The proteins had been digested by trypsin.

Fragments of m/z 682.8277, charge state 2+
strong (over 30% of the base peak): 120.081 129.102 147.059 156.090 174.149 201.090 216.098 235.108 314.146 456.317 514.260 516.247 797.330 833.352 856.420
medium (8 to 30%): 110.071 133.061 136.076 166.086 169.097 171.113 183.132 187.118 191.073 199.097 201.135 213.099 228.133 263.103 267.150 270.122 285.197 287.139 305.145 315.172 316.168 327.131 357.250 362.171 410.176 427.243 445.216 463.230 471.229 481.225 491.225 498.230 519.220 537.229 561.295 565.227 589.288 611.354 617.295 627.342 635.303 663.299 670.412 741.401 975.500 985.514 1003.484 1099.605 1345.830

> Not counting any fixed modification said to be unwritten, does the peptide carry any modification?
No modifications to list.

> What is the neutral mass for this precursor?
By the relation M = (m/z − 1.00728) × 2, M is 1363.641 Da.

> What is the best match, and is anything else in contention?
1) VDFFDNISITGH | 99%

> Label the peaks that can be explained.
213.099 y(2), 314.146 y(3), 514.260 y(5), 627.342 y(6), 741.401 y(7), 856.420 y(8), 1003.484 y(9), 362.171 b(3), 491.225 b(4)-H2O, 110.071 imm. H, 120.081 imm. F

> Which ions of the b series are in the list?
b3.

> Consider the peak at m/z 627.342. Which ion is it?
Peak at m/z 627.342, assigned y(6): the last 6 residues (ISITGH), charge 1+.